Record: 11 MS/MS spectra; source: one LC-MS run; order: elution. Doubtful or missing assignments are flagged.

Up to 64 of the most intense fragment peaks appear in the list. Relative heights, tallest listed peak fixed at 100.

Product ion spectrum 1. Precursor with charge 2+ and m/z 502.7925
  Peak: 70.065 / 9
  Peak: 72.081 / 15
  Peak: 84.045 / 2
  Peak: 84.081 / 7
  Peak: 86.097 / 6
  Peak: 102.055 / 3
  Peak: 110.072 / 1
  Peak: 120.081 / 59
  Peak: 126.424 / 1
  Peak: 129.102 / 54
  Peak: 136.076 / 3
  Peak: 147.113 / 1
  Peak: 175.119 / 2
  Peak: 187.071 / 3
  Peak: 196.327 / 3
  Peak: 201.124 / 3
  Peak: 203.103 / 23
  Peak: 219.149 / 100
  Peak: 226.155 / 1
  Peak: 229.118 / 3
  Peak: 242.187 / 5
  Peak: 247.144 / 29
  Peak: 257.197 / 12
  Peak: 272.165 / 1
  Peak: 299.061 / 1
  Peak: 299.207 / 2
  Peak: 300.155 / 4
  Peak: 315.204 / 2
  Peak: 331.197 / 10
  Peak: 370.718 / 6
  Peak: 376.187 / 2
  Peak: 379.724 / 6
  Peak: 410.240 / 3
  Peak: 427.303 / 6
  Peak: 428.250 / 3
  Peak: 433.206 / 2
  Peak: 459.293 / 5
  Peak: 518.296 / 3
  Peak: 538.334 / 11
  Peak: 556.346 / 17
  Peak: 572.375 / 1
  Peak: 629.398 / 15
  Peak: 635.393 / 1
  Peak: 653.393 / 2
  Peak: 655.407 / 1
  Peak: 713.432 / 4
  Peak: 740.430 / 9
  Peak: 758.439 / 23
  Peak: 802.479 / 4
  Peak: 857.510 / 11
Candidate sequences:
#1 FVEGLKKPS | 99%
Annotation: immonium P = 70.065 | immonium V = 72.081 | immonium E-H2O = 84.045 | immonium K-NH3 = 84.081 | immonium L/I = 86.097 | immonium E = 102.055 | immonium F = 120.081 | internal EG = 187.071 | internal VE-CO = 201.124 | y2 = 203.103 | a2 = 219.149 | internal KP = 226.155 | internal VE = 229.118 | internal LK = 242.187 | b2 = 247.144 | internal KK = 257.197 | internal GLK = 299.207 | internal EGL = 300.155 | y6^2 = 315.204 | y3 = 331.197 | y7-H2O^2 = 370.718 | b3 = 376.187 | y7^2 = 379.724 | internal GLKK = 427.303 | internal EGLK = 428.250 | b4 = 433.206 | y4 = 459.293 | y5 = 572.375 | y6 = 629.398 | y7-H2O = 740.430 | y7 = 758.439 | b7 = 802.479 | y8 = 857.510

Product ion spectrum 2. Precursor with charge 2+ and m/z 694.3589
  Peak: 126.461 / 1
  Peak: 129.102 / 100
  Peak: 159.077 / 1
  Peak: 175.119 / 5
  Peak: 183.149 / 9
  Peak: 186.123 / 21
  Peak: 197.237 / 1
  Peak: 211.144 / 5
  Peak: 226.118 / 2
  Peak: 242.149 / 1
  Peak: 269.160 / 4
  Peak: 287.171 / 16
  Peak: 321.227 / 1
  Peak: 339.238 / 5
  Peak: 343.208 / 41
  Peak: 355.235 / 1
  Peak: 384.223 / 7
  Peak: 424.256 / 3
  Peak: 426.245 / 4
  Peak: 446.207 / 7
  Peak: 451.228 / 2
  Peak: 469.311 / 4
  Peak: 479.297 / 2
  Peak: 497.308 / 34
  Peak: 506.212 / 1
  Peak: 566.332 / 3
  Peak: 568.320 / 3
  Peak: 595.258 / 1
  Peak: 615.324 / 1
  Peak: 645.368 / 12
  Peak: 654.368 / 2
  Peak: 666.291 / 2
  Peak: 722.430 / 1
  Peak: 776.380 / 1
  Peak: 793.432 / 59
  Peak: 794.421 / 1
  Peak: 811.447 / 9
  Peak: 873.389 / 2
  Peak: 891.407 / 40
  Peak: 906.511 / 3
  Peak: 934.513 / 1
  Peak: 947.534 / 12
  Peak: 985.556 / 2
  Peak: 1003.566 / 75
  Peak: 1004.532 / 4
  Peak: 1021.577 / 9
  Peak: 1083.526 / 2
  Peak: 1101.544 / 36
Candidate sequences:
#1 TGKPIPQAAT(ph)PAR | 99%
Annotation: b2 = 159.077 | y1 = 175.119 | internal PI-CO = 183.149 | internal GK = 186.123 | internal PI = 211.144 | internal PQ = 226.118 | b3-H2O = 269.160 | b3 = 287.171 | internal KPI = 339.238 | y3 = 343.208 | b4 = 384.223 | y4-H3PO4 = 426.245 | y8^2 = 446.207 | a5 = 469.311 | b5-H2O = 479.297 | b5 = 497.308 | y4-H2O = 506.212 | y11-H3PO4^2 = 566.332 | y6-H3PO4 = 568.320 | y5 = 595.258 | y11^2 = 615.324 | prec-H3PO4^2 = 645.368 | y6 = 666.291 | y8-H3PO4 = 793.432 | y8-H2O = 873.389 | y8 = 891.407 | y9-H3PO4 = 906.511 | b10-H3PO4 = 947.534 | y10-H3PO4 = 1003.566 | y10-H2O = 1083.526 | y10 = 1101.544

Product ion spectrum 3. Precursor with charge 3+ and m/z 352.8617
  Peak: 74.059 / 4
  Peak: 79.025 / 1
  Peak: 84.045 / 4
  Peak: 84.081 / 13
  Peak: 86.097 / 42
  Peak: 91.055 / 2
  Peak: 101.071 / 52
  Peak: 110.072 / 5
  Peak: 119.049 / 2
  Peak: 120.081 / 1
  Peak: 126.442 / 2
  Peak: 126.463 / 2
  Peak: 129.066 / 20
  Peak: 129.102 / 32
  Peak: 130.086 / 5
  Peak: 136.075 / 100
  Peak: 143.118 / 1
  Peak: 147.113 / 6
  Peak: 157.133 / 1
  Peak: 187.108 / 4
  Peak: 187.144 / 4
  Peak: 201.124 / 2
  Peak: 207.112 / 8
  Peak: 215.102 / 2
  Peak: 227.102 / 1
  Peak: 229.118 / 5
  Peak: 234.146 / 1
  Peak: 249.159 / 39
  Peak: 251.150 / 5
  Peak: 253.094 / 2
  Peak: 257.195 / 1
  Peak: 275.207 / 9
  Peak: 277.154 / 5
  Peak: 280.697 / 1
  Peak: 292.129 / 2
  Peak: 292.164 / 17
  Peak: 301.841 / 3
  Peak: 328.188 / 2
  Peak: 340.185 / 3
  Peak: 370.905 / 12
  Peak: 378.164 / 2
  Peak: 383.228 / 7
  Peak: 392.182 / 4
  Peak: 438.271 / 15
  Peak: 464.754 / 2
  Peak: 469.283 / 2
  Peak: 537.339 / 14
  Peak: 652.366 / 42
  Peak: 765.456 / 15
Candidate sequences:
#1 GAYLDVYKK | 99%
Annotation: y1^2 = 74.059 | immonium K-NH3 = 84.081 | immonium L/I = 86.097 | a2 = 101.071 | b2 = 129.066 | y1-H2O = 129.102 | y1-NH3 = 130.086 | immonium Y = 136.075 | y1 = 147.113 | internal DV-CO = 187.108 | internal LD-CO = 201.124 | internal DV = 215.102 | internal LD = 229.118 | internal YL-CO = 249.159 | y2-H2O = 257.195 | y2 = 275.207 | internal YL = 277.154 | b3 = 292.129 | internal YK = 292.164 | internal LDV = 328.188 | internal DVY = 378.164 | y6^2 = 383.228 | internal YLD = 392.182 | y3 = 438.271 | y4 = 537.339 | y5 = 652.366 | y6 = 765.456

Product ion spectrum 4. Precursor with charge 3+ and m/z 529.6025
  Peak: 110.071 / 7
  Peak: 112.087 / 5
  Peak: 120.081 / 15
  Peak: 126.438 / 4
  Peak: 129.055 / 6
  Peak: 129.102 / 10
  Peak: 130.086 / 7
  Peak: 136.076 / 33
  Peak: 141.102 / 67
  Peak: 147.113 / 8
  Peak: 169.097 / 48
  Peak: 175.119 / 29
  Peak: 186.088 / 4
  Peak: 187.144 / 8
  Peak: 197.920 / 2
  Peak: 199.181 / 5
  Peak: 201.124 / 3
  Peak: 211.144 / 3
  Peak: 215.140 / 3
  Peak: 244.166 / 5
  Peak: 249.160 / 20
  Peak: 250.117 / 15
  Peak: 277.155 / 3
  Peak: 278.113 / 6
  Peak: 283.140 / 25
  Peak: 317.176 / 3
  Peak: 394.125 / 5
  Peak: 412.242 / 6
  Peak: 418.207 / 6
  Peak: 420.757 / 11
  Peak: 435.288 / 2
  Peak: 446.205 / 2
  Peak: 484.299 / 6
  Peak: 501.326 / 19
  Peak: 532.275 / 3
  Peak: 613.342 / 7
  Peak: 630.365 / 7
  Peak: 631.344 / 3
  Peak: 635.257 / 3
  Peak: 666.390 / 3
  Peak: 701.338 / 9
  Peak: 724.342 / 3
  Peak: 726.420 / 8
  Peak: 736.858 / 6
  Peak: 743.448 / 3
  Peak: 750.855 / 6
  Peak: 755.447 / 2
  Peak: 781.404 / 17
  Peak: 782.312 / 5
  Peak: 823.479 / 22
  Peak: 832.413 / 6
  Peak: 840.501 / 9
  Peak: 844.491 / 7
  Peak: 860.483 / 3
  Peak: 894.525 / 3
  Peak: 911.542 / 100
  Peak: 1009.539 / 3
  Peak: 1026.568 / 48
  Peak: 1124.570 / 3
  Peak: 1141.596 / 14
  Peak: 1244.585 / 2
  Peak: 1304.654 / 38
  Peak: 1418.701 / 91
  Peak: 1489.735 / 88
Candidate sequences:
#1 PANYDDAPLEGIRR | 99%
Annotation: immonium R-NH3 = 112.087 | immonium Y = 136.076 | a2 = 141.102 | b2 = 169.097 | y1 = 175.119 | internal AN = 186.088 | internal PL = 211.144 | internal NY-CO = 250.117 | internal NY = 278.113 | b3 = 283.140 | internal YDD = 394.125 | y7-NH3^2 = 412.242 | a4 = 418.207 | y7^2 = 420.757 | b4 = 446.205 | y4-NH3 = 484.299 | y4 = 501.326 | y5-NH3 = 613.342 | y5 = 630.365 | internal PLEGIR = 666.390 | y12-NH3^2 = 701.338 | y6-NH3 = 726.420 | y13-NH3^2 = 736.858 | y6 = 743.448 | y7-NH3 = 823.479 | y7 = 840.501 | y8-NH3 = 894.525 | y8 = 911.542 | y9-NH3 = 1009.539 | y9 = 1026.568 | y10-NH3 = 1124.570 | y10 = 1141.596 | y11 = 1304.654 | y12 = 1418.701 | y13 = 1489.735

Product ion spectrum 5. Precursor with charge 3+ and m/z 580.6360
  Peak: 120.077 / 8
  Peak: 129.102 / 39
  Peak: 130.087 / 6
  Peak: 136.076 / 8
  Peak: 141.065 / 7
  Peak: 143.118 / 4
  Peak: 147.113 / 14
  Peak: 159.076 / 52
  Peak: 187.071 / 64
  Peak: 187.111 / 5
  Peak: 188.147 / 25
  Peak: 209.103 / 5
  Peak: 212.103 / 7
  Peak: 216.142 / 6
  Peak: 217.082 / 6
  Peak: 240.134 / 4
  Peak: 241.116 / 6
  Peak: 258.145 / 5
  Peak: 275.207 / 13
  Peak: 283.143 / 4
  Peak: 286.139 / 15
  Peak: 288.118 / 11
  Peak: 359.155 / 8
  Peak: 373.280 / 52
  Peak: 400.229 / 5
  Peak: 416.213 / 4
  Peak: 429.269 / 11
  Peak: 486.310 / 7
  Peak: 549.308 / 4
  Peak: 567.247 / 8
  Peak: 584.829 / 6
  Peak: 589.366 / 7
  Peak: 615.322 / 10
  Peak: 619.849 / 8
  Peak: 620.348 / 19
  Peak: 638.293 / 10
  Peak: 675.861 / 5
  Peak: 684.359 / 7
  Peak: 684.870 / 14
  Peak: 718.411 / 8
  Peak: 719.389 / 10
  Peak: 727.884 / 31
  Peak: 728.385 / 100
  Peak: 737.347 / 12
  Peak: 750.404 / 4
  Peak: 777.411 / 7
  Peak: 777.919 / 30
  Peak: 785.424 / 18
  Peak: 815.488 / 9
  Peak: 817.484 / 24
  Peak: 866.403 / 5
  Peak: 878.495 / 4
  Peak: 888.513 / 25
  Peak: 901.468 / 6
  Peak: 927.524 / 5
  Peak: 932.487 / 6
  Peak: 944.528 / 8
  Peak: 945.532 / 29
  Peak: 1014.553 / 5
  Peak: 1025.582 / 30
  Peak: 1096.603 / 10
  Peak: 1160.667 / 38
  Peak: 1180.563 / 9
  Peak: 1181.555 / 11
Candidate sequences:
#1 N(deam)AVSEAAAHAVEASGVKK | 95%
Annotation: y1-H2O = 129.102 | y1-NH3 = 130.087 | y1 = 147.113 | a2 = 159.076 | b2 = 187.071 | a3 = 258.145 | y2 = 275.207 | b3 = 286.139 | internal SEA = 288.118 | internal SEAA = 359.155 | y6 = 589.366 | y13^2 = 619.849 | y14-NH3^2 = 675.861 | y14^2 = 684.359 | y7 = 718.411 | y15^2 = 727.884 | y16^2 = 777.411 | y8 = 817.484 | y9 = 888.513 | y10 = 1025.582 | y11 = 1096.603

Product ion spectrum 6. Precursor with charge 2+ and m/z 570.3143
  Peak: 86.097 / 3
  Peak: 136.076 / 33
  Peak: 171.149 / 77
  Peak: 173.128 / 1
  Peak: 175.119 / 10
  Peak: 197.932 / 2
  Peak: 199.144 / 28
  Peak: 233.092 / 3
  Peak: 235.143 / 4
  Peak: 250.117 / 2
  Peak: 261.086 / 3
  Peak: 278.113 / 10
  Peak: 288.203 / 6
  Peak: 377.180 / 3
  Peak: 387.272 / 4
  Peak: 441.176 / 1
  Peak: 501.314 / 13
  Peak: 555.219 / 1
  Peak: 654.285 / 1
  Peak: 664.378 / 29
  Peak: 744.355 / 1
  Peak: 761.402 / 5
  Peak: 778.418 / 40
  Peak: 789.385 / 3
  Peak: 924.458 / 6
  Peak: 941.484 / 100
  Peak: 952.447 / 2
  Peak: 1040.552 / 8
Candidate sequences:
#1 VVYNYNVLR | 99%
Annotation: immonium L/I = 86.097 | immonium Y = 136.076 | a2 = 171.149 | y1 = 175.119 | b2 = 199.144 | internal YN-CO = 250.117 | internal YN = 278.113 | y2 = 288.203 | internal VYN = 377.180 | y3 = 387.272 | internal YNY = 441.176 | y4 = 501.314 | internal YNYN = 555.219 | y5 = 664.378 | y6 = 778.418 | y7-NH3 = 924.458 | y7 = 941.484 | y8 = 1040.552

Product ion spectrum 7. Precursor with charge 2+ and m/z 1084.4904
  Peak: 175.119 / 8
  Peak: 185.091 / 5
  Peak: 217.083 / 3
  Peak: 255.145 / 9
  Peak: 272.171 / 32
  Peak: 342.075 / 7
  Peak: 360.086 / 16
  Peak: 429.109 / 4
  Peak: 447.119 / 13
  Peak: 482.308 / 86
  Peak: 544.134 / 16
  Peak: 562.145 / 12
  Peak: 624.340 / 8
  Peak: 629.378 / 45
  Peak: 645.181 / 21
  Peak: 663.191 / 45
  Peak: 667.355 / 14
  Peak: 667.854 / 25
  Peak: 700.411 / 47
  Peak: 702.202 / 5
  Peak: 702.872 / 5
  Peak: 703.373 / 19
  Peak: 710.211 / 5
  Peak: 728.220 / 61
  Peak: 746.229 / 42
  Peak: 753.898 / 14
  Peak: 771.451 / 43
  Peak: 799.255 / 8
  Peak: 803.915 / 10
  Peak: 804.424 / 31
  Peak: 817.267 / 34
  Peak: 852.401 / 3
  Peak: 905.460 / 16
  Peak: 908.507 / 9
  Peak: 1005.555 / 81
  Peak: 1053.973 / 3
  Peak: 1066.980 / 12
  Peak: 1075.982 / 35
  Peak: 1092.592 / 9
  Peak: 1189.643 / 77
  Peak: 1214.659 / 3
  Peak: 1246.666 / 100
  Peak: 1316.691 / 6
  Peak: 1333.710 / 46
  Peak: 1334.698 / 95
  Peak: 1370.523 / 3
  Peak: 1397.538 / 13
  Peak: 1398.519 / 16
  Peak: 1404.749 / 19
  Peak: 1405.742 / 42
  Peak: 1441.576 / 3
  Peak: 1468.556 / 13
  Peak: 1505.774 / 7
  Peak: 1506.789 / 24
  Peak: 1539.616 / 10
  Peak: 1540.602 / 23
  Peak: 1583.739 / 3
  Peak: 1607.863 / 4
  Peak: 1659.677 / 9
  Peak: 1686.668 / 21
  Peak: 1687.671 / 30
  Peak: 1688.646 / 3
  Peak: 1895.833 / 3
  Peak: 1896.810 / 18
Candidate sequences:
#1 C(pyrocam)TDSDTTASGPSPHAAFPLPR | 70%
#2 something unlisted | 30%
Annotation: y1 = 175.119 | internal PS = 185.091 | internal TD = 217.083 | y2-NH3 = 255.145 | y2 = 272.171 | b3-H2O = 342.075 | b3 = 360.086 | b4-H2O = 429.109 | b4 = 447.119 | y4 = 482.308 | b5-H2O = 544.134 | b5 = 562.145 | y5 = 629.378 | b6-H2O = 645.181 | b6 = 663.191 | y13^2 = 667.355 | y6 = 700.411 | y14^2 = 702.872 | b7-H2O = 746.229 | y7 = 771.451 | y16^2 = 803.915 | b8-H2O = 817.267 | y8 = 908.507 | y9 = 1005.555 | prec-NH3^2 = 1075.982 | y10 = 1092.592 | y11 = 1189.643 | y12 = 1246.666 | y13-NH3 = 1316.691 | y13 = 1333.710 | b14 = 1397.538 | y14 = 1404.749 | b15 = 1468.556 | y15 = 1505.774 | b16 = 1539.616 | b17 = 1686.668 | b17 isotope = 1687.671 | b19 = 1896.810

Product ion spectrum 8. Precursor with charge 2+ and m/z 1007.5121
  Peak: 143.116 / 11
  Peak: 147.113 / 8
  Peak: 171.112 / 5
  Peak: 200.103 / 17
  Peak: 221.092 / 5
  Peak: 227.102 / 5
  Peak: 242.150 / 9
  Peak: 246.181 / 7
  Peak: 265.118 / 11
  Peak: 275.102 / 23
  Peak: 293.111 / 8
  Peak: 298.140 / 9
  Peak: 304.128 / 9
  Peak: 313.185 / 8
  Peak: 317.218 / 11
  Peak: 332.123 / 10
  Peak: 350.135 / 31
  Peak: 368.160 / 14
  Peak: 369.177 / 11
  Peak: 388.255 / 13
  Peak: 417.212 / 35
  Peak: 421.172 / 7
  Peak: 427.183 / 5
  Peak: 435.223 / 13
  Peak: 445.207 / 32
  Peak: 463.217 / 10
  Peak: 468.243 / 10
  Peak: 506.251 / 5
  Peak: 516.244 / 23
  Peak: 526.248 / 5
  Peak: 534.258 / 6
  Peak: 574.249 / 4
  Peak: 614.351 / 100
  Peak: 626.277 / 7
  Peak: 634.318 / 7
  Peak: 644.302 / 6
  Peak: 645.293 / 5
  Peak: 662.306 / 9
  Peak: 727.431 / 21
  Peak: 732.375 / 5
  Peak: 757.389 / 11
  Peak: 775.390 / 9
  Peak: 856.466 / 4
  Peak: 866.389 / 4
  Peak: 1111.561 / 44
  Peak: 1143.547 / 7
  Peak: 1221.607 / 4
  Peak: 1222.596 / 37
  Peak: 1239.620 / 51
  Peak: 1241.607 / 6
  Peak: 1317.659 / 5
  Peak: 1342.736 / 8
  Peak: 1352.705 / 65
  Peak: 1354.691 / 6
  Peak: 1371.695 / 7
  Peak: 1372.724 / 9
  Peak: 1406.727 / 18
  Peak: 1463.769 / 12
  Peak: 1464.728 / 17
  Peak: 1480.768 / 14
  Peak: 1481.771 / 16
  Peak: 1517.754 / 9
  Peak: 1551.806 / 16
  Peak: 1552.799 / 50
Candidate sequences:
#1 EYGIAQLQD(-h2o)GTELPEAAVK | 75%
#2 EYGIAQLQDGT(-h2o)ELPEAAVK | 15%
#3 something unlisted | 10%
Annotation for the leading candidate: internal GI-CO = 143.116 | y1 = 147.113 | internal GI = 171.112 | internal AQ = 200.103 | internal YG = 221.092 | internal PE = 227.102 | internal QL = 242.150 | y2 = 246.181 | a2 = 265.118 | b2-H2O = 275.102 | b2 = 293.111 | internal PEA = 298.140 | internal IAQ = 313.185 | y3 = 317.218 | b3-H2O = 332.123 | b3 = 350.135 | internal PEAA = 369.177 | y4 = 388.255 | a4 = 435.223 | b4-H2O = 445.207 | b4 = 463.217 | internal PEAAV = 468.243 | b5-H2O = 516.244 | b5 = 534.258 | y6 = 614.351 | a6 = 634.318 | b6-H2O = 644.302 | b6-NH3 = 645.293 | b6 = 662.306 | y7 = 727.431 | y14-NH3^2 = 732.375 | b7-H2O = 757.389 | b7 = 775.390 | y8 = 856.466 | y11 = 1111.561 | y12-H2O = 1221.607 | y12-NH3 = 1222.596 | y12 = 1239.620 | y13 = 1352.705 | y14 = 1480.768 | y14 isotope = 1481.771 | y15 = 1551.806

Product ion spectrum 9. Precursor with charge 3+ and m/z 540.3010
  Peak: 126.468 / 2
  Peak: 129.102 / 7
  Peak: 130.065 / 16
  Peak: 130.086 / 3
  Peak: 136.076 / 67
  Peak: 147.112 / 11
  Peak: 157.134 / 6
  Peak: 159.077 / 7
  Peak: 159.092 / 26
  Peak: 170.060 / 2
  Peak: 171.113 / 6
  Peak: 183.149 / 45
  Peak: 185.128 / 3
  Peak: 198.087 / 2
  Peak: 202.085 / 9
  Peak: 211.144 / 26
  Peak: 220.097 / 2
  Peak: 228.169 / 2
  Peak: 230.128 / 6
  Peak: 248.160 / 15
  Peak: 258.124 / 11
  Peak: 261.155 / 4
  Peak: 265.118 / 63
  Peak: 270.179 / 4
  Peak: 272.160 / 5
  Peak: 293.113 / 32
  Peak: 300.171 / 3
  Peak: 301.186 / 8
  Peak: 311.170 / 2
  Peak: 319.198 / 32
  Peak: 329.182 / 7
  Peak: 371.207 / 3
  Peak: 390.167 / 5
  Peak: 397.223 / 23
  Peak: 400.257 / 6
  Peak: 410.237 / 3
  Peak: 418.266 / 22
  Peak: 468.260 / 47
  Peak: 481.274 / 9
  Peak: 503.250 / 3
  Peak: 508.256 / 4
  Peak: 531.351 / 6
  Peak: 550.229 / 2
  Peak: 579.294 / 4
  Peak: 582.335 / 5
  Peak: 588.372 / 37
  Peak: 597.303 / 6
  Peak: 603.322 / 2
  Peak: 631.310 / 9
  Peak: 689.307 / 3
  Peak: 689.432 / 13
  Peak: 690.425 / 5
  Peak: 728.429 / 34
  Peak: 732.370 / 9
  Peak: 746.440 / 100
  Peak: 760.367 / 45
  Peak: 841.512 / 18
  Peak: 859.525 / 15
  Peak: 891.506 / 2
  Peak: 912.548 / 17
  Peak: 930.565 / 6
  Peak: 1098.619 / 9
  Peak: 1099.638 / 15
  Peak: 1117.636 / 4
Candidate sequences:
#1 YEPIWAIGTGLVATK | 99%
Annotation: y1-H2O = 129.102 | y1-NH3 = 130.086 | immonium Y = 136.076 | y1 = 147.112 | internal AI-CO = 157.134 | internal GT = 159.077 | immonium W = 159.092 | internal IG = 171.113 | internal PI-CO = 183.149 | internal AI = 185.128 | internal PI = 211.144 | internal WA-CO = 230.128 | y2 = 248.160 | internal WA = 258.124 | a2 = 265.118 | internal GLV = 270.179 | internal IGT = 272.160 | b2 = 293.113 | internal IW = 300.171 | y3-H2O = 301.186 | y3 = 319.198 | internal IGTG = 329.182 | internal IWA = 371.207 | b3 = 390.167 | internal PIW = 397.223 | y4-H2O = 400.257 | y4 = 418.266 | internal PIWA = 468.260 | b4 = 503.250 | y5 = 531.351 | y6 = 588.372 | y8-H2O = 728.429 | a6 = 732.370 | y8 = 746.440 | b6 = 760.367 | y9-H2O = 841.512 | y9 = 859.525 | y10-H2O = 912.548 | y10 = 930.565 | y11-H2O = 1098.619

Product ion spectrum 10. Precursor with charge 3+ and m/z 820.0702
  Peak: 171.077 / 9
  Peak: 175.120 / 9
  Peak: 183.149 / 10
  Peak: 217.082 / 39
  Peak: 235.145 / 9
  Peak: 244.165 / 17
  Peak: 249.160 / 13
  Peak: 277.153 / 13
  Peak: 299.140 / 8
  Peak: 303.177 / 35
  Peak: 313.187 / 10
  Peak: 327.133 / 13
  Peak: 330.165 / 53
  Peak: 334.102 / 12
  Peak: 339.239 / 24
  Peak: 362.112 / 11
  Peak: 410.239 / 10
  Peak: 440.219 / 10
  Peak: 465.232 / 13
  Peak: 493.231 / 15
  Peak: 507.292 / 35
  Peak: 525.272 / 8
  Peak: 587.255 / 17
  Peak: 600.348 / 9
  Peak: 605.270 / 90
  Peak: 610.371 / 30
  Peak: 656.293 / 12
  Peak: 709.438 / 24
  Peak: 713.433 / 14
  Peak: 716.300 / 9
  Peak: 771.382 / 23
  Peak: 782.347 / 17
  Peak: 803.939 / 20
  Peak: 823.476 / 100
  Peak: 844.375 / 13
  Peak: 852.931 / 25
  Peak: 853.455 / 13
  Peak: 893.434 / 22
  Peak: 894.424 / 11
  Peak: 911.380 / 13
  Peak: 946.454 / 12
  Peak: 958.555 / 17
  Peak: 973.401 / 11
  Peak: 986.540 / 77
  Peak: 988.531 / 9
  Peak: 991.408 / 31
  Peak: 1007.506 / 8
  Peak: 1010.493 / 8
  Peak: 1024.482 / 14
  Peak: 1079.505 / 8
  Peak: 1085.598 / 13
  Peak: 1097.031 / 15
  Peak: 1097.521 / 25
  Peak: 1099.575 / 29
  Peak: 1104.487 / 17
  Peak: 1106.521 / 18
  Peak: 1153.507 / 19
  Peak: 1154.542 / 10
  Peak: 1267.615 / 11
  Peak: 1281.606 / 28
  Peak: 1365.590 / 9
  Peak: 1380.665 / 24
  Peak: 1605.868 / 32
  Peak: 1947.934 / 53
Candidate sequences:
#1 TDLYYVPLKNFIEEQPPS(ph)PK | 98%
Annotation: b2 = 217.082 | y2 = 244.165 | y3-H3PO4 = 313.187 | b3 = 330.165 | internal PLK = 339.239 | internal PPS(ph) = 362.112 | y4-H3PO4 = 410.239 | internal LYY = 440.219 | a4 = 465.232 | b4 = 493.231 | y5-H3PO4 = 507.292 | y5-H2O = 587.255 | internal PLKNF = 600.348 | y5 = 605.270 | b5 = 656.293 | internal PLKNFI = 713.433 | y6-NH3 = 716.300 | y8-H3PO4 = 893.434 | y8-H2O = 973.401 | y8 = 991.408 | y9 = 1104.487 | y11-H3PO4 = 1267.615 | y11 = 1365.590 | y14-H3PO4 = 1605.868 | y16-H2O = 1947.934

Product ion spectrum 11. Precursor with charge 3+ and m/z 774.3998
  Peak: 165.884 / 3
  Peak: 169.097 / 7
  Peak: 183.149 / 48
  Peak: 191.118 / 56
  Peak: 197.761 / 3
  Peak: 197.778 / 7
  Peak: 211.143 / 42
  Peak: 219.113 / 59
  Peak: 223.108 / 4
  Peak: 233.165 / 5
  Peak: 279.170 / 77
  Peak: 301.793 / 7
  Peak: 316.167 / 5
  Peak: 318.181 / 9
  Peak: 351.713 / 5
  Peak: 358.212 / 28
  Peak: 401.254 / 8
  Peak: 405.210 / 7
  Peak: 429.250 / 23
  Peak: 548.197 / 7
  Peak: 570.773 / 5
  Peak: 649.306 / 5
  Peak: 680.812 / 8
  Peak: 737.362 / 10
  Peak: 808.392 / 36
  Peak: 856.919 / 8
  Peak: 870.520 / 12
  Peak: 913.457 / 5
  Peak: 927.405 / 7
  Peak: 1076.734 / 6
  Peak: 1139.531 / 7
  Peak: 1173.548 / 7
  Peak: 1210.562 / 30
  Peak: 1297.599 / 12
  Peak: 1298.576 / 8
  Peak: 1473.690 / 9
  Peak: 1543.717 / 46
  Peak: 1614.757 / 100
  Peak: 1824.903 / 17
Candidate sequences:
#1 AFVSPPQHGHDWLAAPIFAFL | 85%
#2 something unlisted | 15%
Annotation: internal AP = 169.097 | internal PI-CO = 183.149 | a2 = 191.118 | internal PI = 211.143 | b2 = 219.113 | y2 = 279.170 | b3 = 318.181 | internal PIF = 358.212 | b4 = 405.210 | internal APIF = 429.250 | b11 = 1173.548 | b14 = 1543.717 | b15 = 1614.757 | b17 = 1824.903

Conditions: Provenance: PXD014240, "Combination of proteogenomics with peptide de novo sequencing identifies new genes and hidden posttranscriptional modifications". The biological source of the sample is Sordaria macrospora. Experimental condition: strain: R19027 (wild type); genotype: wild type; genome: PRJNA391581; material: mycelium; time: 7 days; medium: BMM liquid medium; method: trypsin digestion, pH 8. Digestion enzyme: trypsin.